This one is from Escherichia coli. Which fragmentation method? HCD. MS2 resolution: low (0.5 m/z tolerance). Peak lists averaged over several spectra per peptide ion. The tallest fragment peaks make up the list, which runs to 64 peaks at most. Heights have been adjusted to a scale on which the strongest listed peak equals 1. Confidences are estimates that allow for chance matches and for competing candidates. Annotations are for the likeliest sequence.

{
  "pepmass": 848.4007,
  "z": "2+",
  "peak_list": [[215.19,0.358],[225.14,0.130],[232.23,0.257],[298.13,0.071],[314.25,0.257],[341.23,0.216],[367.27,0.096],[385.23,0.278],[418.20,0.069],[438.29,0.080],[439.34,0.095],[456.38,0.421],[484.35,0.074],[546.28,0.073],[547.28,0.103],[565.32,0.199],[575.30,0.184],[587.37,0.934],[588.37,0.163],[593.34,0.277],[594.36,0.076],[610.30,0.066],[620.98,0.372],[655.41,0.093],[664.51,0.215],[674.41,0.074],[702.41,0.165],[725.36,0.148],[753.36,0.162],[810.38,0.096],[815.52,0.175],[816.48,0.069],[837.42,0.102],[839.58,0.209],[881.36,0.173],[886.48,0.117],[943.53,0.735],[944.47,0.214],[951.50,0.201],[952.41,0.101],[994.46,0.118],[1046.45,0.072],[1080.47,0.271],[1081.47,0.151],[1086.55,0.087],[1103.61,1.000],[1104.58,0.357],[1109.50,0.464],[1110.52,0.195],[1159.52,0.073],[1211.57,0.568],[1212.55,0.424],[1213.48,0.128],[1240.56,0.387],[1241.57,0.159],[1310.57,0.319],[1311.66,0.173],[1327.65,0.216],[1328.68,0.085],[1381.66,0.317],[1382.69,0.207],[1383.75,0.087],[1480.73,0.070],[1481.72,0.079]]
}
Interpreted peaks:
341.23 → a4 or y3-H2O
438.29 → y4-H2O or b5-H2O
439.34 → y4-NH3 or b5-NH3
456.38 → y4
546.28 → b11-H2O++
565.32 → a6
575.30 → b6-H2O
587.37 → y5
588.37 → y5 isotope
593.34 → b6
594.36 → b6 isotope
620.98 → y11++ or b12++
655.41 → y12-H2O++
664.51 → y12++
702.41 → y6
725.36 → a7
753.36 → b7
810.38 → b8
815.52 → y7
816.48 → y7 isotope
839.58 → p-H2O++
881.36 → b9
886.48 → y8
943.53 → y9
944.47 → y9 isotope
994.46 → b10
1086.55 → y10-NH3
1103.61 → y10
1104.58 → y10 isotope
1109.50 → b11
1110.52 → b11 isotope
1240.56 → y11 or b12
1327.65 → y12
1328.68 → y12 isotope
1480.73 → y14-NH3
1481.72 → y14-NH3 isotope
Suggested sequence: Q[-17.0265]SGISHC[+57.0215]GALDMPALR 99%
Modifications: cyclisation to pyroglutamate on Q1 and carbamidomethylation on C7
Elemental formula: C70H114N22O23S2
Intensity explained: 63%
Cleavages seen: 8 of 15
Protein: 5-oxoprolinase subunit C (pxpC, P75745)
Location: 23-38
Taxon: Escherichia coli
Residues whose order the peaks leave open: Q1-I4, S5-H6, P13-R16